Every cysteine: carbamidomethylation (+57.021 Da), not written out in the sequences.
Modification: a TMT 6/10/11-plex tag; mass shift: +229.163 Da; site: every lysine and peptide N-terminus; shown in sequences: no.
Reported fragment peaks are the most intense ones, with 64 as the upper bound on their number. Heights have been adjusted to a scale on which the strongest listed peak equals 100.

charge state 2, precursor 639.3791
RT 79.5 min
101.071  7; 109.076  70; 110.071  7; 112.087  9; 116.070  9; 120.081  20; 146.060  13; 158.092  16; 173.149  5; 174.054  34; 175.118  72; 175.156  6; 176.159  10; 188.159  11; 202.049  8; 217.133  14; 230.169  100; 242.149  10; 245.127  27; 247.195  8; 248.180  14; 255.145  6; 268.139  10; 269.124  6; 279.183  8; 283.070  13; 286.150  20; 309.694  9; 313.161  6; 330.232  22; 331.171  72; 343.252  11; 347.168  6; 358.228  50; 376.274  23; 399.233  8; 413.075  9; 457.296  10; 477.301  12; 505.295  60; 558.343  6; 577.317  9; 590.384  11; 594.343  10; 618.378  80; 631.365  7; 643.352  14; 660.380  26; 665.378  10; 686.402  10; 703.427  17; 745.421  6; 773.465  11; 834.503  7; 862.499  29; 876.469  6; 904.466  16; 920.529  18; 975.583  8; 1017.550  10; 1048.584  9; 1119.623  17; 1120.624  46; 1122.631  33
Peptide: QFLPFLQR - 99%
Molecular formula: C59[13C]4H97N14[15N]O13; Intensity explained: 48%; Bond coverage: 6 of 7; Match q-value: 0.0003; Protein's organism: Mus musculus; Order taken from the database: P4-F5
What each peak is: y1 = 175.12 | y5 = 660.38 | y6 = 773.47 | y7 = 920.53 | b1 = 358.23 | b2 = 505.30 | b3 = 618.38 | b5 = 862.50 | b6 = 975.58 | y1-NH3 = 158.09 | y2-NH3 = 286.15 | y3-NH3 = 399.23 | y5-NH3 = 643.35 | a1 = 330.23 | a2 = 477.30 | a3 = 590.38 | a5 = 834.50 | imm Q = 101.07 | imm R-NH3 = 112.09 | imm F = 120.08 | whole tag = 230.17

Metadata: organism=Mus musculus. The sample: material: CD4+ T cell blasts; extract: streptavidin affinity purification; mixed: p110δ-AviTag vs control pull-down, unstimulated vs TCR-stimulated. Proteins were subjected to digestion with trypsin. The instrument was Q Exactive Plus, and the fragmentation method was HCD.